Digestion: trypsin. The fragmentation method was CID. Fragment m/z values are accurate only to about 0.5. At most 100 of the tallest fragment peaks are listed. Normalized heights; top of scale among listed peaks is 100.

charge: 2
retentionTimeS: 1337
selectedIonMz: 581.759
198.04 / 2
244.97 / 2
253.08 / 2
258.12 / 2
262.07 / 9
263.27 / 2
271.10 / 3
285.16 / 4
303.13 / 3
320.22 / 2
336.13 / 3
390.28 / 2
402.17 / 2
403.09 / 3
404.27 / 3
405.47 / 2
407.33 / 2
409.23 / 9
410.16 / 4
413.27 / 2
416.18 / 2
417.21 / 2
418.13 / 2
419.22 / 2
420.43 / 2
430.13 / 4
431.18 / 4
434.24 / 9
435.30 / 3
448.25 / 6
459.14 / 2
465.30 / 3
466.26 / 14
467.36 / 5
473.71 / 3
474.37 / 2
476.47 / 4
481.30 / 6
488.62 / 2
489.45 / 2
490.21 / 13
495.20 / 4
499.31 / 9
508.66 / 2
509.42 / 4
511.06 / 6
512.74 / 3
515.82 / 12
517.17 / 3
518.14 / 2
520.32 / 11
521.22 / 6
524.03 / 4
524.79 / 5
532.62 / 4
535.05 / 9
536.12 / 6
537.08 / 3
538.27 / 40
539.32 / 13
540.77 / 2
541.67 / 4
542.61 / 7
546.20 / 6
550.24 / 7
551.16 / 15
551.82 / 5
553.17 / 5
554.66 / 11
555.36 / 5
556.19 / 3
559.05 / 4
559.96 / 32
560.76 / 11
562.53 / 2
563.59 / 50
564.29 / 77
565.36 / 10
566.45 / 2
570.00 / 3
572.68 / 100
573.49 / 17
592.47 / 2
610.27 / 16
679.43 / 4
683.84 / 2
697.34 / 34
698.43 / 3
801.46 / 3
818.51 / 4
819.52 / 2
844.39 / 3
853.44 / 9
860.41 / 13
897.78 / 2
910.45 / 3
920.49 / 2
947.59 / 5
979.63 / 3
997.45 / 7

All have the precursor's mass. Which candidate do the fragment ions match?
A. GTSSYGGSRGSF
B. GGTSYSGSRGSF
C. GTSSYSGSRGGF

GGTSYSGSRGSF, option B.

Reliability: almost certain, 99%
Annotation: precursor-H2O²⁺ (572.68), y7 (697.34), y6 or b7 (610.27), b5 or y4 (466.26), y8 (860.41), y10-H2O²⁺ (515.82), b9 (853.44), b11²⁺ (499.31), b11 (997.45), b4-H2O (285.16), y7 13C (698.43), b4 (303.13), b10 (910.45), y2 (253.08)